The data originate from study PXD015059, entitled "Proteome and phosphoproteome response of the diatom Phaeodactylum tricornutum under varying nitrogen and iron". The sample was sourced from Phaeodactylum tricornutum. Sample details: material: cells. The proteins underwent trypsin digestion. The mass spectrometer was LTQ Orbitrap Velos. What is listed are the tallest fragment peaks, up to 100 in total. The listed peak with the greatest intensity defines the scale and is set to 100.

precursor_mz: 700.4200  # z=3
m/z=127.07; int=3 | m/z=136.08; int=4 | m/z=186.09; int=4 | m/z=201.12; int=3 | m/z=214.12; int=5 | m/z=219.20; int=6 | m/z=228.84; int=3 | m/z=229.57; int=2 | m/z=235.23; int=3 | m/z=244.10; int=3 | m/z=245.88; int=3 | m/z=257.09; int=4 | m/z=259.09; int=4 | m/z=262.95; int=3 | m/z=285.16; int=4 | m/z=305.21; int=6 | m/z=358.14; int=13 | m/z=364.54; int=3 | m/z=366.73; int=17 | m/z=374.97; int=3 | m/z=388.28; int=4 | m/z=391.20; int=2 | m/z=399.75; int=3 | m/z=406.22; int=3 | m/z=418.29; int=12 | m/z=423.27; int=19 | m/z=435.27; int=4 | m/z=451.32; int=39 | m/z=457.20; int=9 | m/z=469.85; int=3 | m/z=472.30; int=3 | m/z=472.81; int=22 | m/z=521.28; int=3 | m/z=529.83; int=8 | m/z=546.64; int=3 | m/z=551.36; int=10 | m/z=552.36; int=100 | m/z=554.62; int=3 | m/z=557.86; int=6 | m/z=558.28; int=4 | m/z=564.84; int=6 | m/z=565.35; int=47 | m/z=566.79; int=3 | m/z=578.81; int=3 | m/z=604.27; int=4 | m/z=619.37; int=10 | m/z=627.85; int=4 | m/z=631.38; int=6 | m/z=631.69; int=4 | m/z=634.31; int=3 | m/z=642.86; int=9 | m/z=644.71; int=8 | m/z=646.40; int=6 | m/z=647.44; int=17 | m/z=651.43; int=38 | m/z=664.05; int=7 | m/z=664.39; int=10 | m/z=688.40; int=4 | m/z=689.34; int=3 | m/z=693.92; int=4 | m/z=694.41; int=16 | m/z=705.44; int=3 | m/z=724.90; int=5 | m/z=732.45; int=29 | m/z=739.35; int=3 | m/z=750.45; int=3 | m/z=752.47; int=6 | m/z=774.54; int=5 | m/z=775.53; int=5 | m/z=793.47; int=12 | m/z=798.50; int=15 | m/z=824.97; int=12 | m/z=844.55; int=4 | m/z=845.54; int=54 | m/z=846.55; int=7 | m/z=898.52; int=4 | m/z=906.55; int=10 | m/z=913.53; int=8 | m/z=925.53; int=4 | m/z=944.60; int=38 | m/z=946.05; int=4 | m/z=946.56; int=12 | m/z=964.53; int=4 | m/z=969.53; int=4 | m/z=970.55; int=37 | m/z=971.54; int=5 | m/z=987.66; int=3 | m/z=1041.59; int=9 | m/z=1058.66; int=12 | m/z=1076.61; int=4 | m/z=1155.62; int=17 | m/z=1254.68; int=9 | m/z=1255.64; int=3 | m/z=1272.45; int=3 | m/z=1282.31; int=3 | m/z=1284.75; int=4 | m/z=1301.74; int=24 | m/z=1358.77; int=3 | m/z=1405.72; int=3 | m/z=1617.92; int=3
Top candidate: [+304.2054]-ISNLIVNAGDFVTK[+304.2054]
Posterior probability: 0.99
Elemental formula: C81[13C]14H159N23[15N]2O27
Calculated monoisotopic mass: 2098.2248 Da
Source protein: SAYSvFN domain-containing protein (PTTT1_LOCUS36071, A0A8J9X4N6)
Residues: 55-68
Organism: Phaeodactylum tricornutum
Observed mass: 2098.238 Da
Order not fixed by the main ion series: S2-N3
Peak assignments: 186.09 = NA internal, 201.12 = VT internal, 214.12 = VN internal, 285.16 = VNA internal, 305.21 = cleaved tag, 358.14 = NAGD internal, 399.75 = y4^2, 418.29 = b1, 451.32 = y1, 552.36 = y2, 619.37 = b3, 627.85 = y9^2, 651.43 = y3, 694.41 = parent-18^3, 732.45 = b4, 798.50 = y4, 845.54 = b5, 913.53 = y5, 944.60 = b6, 970.55 = y6, 1041.59 = y7, 1058.66 = b7, 1155.62 = y8, 1254.68 = y9, 1301.74 = b10